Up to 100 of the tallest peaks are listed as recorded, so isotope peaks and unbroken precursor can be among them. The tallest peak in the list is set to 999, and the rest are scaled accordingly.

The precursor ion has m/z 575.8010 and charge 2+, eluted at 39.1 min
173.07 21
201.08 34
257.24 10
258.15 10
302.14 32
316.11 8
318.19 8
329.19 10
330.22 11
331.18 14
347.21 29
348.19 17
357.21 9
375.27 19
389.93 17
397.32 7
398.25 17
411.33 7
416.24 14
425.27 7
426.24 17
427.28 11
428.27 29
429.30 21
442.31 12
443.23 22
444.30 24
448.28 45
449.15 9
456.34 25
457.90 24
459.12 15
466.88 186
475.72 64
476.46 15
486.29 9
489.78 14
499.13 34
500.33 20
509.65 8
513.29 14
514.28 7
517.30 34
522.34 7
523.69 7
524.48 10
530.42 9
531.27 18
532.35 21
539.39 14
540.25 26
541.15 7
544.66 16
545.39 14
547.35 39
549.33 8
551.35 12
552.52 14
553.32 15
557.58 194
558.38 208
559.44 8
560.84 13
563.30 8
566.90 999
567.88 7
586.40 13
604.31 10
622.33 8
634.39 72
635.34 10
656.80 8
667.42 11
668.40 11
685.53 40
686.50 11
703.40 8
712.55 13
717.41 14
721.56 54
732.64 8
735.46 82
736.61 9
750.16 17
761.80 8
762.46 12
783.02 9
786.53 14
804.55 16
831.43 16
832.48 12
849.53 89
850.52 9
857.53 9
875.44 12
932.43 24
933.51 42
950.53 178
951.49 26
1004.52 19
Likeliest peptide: SLTNTSVTAEK
Estimated confidence: 99%
Alternatives: -
Monoisotopic mass: 1149.5877 Da
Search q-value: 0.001
Observed mass: 1149.587 Da
Specificity: one end was not made by the enzyme
Residues the ladder does not order: A9-K11
What each peak is:
566.90 parent-H2O++
466.88 y9-H2O++
950.53 y9+
849.53 y8+
735.46 y7+
634.39 y6+
475.72 y9++
448.28 y4+
933.51 y9-NH3+
685.53 b7-H2O+
547.35 y5+
517.30 b5+
201.08 b2+
302.14 b3+
347.21 y3+
951.49 y9+ iso1
932.43 y9-H2O+
173.07 a2+
532.35 y10++
686.50 b7-H2O+ iso1
635.34 y6+ iso1
449.15 y4+ iso1
736.61 y7+ iso1
850.52 y8+ iso1

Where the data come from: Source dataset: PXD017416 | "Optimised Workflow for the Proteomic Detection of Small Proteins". Enzyme used for proteolysis: trypsin. Spectra were acquired by CID fragmentation. Expect fragment mass errors of up to 0.5 m/z.